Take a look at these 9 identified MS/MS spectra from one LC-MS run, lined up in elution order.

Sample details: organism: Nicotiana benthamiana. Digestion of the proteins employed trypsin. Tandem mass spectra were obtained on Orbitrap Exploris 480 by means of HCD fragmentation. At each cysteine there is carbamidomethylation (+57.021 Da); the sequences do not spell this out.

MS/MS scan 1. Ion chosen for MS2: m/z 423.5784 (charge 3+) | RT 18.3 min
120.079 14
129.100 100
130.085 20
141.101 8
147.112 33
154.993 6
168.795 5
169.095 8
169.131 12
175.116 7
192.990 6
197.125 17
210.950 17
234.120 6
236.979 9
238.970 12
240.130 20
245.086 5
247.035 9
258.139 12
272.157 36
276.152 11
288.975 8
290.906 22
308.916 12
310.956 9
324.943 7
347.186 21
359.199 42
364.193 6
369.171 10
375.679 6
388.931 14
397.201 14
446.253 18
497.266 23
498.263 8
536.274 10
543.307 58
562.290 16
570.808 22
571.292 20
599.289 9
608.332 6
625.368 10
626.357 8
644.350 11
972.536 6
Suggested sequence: KPAAEKTPVAEK (secure)
Elemental formula: C56H97N15O18
Calculated monoisotopic mass: 1267.7136 Da
Cleavages seen: 9 of 11
Measured neutral mass: 1267.713 Da
Fragment ions: {"129.100": "y1-18", "543.307": "y5", "272.157": "y5^2+", "147.112": "y1", "497.266": "b5", "570.808": "y11^2+", "347.186": "y3", "130.085": "y1-17", "240.130": "b5-18^2+", "446.253": "y4", "562.290": "y11-17^2+", "397.201": "int PVAE", "258.139": "y2-18", "644.350": "y6", "276.152": "y2", "625.368": "b6", "369.171": "int PAAE", "626.357": "y6-18", "608.332": "b6-17", "972.536": "y9"}

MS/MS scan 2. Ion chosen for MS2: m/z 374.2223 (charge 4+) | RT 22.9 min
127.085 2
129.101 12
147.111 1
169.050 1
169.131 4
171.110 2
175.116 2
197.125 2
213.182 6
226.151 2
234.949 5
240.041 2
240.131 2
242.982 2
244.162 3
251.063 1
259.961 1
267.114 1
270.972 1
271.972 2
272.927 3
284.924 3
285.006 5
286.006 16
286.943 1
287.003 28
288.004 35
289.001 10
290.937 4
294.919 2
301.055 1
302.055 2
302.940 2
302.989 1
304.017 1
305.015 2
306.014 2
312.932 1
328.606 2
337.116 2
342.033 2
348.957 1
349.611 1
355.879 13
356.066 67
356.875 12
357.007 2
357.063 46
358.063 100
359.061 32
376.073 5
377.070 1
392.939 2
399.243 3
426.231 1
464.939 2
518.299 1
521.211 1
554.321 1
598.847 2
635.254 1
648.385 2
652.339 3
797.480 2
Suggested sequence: TPVAEKAPAEKKPK (probable)
Elemental formula: C67H116N18O20
Calculated monoisotopic mass: 1492.8613 Da
Cleavages seen: 6 of 13
Measured neutral mass: 1492.860 Da
Fragment ions: {"129.101": "y1-18", "399.243": "y7^2+", "244.162": "y2", "598.847": "y11^2+", "171.110": "a2", "464.939": "y13^3+", "226.151": "y2-18", "797.480": "y7", "648.385": "y12^2+", "147.111": "y1", "554.321": "y10-18^2+", "348.957": "y13^4+"}

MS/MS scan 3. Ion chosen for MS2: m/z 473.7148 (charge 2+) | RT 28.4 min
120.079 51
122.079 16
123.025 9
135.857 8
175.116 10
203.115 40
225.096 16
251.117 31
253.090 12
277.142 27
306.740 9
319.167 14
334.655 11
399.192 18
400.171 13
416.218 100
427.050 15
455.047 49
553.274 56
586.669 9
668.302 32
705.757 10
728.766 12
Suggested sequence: FMDHPSGR (secure)
Elemental formula: C40H59N13O12S
Calculated monoisotopic mass: 945.4127 Da
Cleavages seen: 6 of 7
Measured neutral mass: 945.415 Da
Fragment ions: {"416.218": "y4", "553.274": "y5", "120.079": "imm. F", "668.302": "y6", "251.117": "a2", "277.142": "y5^2+", "399.192": "y4-17", "225.096": "int DH-28", "319.167": "y3", "400.171": "y7^2+", "253.090": "int DH", "334.655": "y6^2+", "175.116": "y1"}

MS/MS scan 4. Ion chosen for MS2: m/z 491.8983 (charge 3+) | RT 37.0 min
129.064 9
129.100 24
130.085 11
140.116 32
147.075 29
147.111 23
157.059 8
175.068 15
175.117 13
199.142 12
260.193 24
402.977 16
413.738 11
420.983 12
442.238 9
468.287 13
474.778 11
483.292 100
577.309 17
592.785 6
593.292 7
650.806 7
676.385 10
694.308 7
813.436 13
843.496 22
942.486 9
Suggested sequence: SSDNQEHVSTELK (secure)
Elemental formula: C59H96N18O26
Calculated monoisotopic mass: 1472.6743 Da
Cleavages seen: 8 of 12
Measured neutral mass: 1472.673 Da
Fragment ions: {"147.075": "a2", "129.100": "y1-18", "260.193": "y2", "147.111": "y1", "577.309": "y5", "175.068": "b2", "813.436": "y7", "130.085": "y1-17", "676.385": "y6", "942.486": "y8", "157.059": "b2-18", "593.292": "y10^2+ 13C", "592.785": "y10^2+"}

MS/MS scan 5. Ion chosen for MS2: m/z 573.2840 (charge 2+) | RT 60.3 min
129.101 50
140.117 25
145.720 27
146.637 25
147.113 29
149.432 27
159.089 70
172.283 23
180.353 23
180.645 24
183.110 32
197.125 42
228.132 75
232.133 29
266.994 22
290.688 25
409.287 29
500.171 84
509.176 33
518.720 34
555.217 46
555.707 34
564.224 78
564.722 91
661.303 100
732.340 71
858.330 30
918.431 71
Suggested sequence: LNWASPGSGEK (probable)
Elemental formula: C50H76N14O17
Calculated monoisotopic mass: 1144.5513 Da
Cleavages seen: 4 of 10
Measured neutral mass: 1144.553 Da
Fragment ions: {"661.303": "y7", "228.132": "b2", "918.431": "y9", "732.340": "y8", "159.089": "imm. W", "129.101": "y1-18", "147.113": "y1"}

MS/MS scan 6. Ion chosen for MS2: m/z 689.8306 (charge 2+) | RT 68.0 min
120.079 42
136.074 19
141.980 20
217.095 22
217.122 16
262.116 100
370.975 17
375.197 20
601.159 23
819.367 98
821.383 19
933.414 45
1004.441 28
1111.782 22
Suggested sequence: FNIANPTTGCQR (probable)
Elemental formula: C57H91N19O19S
Calculated monoisotopic mass: 1377.6459 Da
Cleavages seen: 4 of 11
Measured neutral mass: 1377.647 Da
Fragment ions: {"262.116": "b2", "819.367": "y7", "933.414": "y8", "120.079": "imm. F", "1004.441": "y9", "375.197": "b3"}

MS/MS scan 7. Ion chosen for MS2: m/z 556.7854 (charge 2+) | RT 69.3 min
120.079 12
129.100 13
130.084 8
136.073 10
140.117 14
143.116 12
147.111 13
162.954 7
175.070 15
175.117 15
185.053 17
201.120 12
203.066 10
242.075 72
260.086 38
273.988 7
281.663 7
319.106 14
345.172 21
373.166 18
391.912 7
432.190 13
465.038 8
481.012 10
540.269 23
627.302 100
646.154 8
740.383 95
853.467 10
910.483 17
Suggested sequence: DSGLISYTTR (secure)
Elemental formula: C47H77N13O18
Calculated monoisotopic mass: 1111.5510 Da
Cleavages seen: 6 of 9
Measured neutral mass: 1111.556 Da
Fragment ions: {"627.302": "y5", "740.383": "y6", "242.075": "b3-18", "260.086": "b3", "540.269": "y4", "345.172": "a4", "373.166": "b4", "185.053": "b2-18", "910.483": "y8", "175.070": "a2", "175.117": "y1", "201.120": "int IS", "853.467": "y7", "136.073": "imm. Y", "203.066": "b2"}

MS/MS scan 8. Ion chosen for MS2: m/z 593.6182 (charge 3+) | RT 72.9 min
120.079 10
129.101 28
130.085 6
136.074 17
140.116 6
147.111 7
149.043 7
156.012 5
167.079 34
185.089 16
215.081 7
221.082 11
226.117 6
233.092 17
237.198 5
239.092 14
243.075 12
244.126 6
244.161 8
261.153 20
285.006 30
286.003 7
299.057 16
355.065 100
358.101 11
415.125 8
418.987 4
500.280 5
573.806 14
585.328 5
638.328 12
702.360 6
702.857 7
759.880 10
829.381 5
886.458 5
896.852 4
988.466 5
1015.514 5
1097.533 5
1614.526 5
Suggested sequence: EMDGAEFGDRPITVNK (probable)
Elemental formula: C75H119N21O27S
Calculated monoisotopic mass: 1777.8305 Da
Cleavages seen: 7 of 15
Measured neutral mass: 1777.833 Da
Fragment ions: {"129.101": "y1-18", "261.153": "y2", "233.092": "a2", "573.806": "y10^2+", "638.328": "y11^2+", "243.075": "b2-18", "358.101": "b3-18", "759.880": "y14^2+", "120.079": "imm. F", "415.125": "b4-18", "147.111": "y1", "702.857": "y13^2+ 13C", "244.126": "y2-17", "702.360": "y13^2+", "130.085": "y1-17", "500.280": "y9^2+"}

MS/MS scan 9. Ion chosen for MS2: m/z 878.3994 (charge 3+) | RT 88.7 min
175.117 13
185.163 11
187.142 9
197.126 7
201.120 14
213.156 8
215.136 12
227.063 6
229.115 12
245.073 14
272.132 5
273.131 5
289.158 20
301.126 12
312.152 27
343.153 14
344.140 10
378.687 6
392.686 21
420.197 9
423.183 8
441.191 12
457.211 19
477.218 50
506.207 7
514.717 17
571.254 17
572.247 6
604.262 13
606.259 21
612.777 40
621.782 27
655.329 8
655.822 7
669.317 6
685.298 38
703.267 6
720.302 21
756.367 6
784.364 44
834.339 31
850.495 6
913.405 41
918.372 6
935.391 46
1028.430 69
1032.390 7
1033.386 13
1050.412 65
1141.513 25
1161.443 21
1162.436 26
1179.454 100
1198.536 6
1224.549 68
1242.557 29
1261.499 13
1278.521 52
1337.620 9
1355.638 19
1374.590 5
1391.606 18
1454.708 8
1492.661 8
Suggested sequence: HYGVNNVEDLTLVEDTNNEGMNR (secure)
Elemental formula: C108H169N33O42S
Calculated monoisotopic mass: 2632.1824 Da
Cleavages seen: 20 of 22
Measured neutral mass: 2632.176 Da
Fragment ions: {"1179.454": "y10", "1028.430": "b9", "1224.549": "b11-18", "1050.412": "y9", "1278.521": "y11", "477.218": "y4", "935.391": "y8", "784.364": "b7", "913.405": "b8", "612.777": "b11-18^2+", "685.298": "b6", "834.339": "y7", "1242.557": "b11", "621.782": "b11^2+", "1162.436": "y10-17", "1141.513": "b10", "392.686": "b7^2+", "1161.443": "y10-18", "606.259": "y5", "720.302": "y6", "289.158": "y2", "1355.638": "b12", "457.211": "b4", "1391.606": "y12", "571.254": "b5", "514.717": "b9^2+", "201.120": "int VE-28", "343.153": "b6^2+", "245.073": "int ED", "1261.499": "y11-17", "1033.386": "y9-17", "175.117": "y1", "301.126": "b2", "229.115": "int VE", "215.136": "int LT", "185.163": "int LV-28", "344.140": "int VED", "420.197": "y3", "187.142": "int LT-28", "1337.620": "b12-18", "1492.661": "y13", "213.156": "int LV", "1454.708": "b13", "197.126": "int LT-18", "506.207": "b9-17^2+", "756.367": "a7", "703.267": "y6-17", "918.372": "y8-17", "669.317": "b12-18^2+", "227.063": "int ED-18", "272.132": "y2-17", "1374.590": "y12-17", "273.131": "a2"}